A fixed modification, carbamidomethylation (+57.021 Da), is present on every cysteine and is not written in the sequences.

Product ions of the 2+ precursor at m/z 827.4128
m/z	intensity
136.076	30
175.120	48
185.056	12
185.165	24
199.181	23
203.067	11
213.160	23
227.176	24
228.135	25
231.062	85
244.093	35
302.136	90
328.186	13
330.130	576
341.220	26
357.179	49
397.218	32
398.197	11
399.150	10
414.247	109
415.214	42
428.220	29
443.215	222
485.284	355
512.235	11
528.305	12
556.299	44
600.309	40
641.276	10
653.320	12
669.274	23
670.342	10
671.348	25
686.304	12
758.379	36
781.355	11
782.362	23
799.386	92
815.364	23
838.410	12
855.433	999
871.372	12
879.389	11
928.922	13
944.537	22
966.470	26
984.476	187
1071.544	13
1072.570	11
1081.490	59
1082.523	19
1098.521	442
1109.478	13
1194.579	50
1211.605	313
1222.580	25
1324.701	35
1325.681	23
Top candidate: DDVILNEPSADAPAAR (99%)
Modified residues: none; Precursor mass error: +6.3 ppm; Share of listed intensity explained: 91%; Bond coverage: 12 of 15; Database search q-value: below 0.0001; Protein match: Integral membrane protein 2B (Itm2b, O89051); Residues: 96-111; Taxon: Mus musculus
Peak assignments:
ion	m/z
y(1)	175.120
internal VI-28	185.165
internal IL-28	199.181
a(2)	203.067
internal VI	213.160
internal IL	227.176
internal LN	228.135
b(2)	231.062
internal NE	244.093
a(3)	302.136
internal DVI	328.186
b(3)	330.130
internal ILN	341.220
internal LNE	357.179
y(4)-17	397.218
y(4)	414.247
y(9)^2	428.220
b(4)	443.215
y(5)	485.284
a(5)	528.305
b(5)	556.299
y(6)	600.309
b(6)-17	653.320
b(6)	670.342
y(7)	671.348
y(8)	758.379
b(7)-17	782.362
b(7)	799.386
y(9)-17	838.410
y(9)	855.433
y(10)-18	966.470
y(10)	984.476
y(11)-17	1081.490
y(11)	1098.521
y(12)-17	1194.579
y(12)	1211.605

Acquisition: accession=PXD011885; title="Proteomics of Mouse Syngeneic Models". The sample analysed here came from Mus musculus. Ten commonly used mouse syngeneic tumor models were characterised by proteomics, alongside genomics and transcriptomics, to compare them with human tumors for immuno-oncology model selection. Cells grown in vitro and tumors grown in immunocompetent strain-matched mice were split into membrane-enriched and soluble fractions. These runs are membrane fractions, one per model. Recorded for this sample: strain: EL4; tumor type: T cell lymphoma; extract: membrane-enriched fraction. Digestion was done with trypsin. Tandem mass spectra were obtained on Q Exactive by means of HCD fragmentation.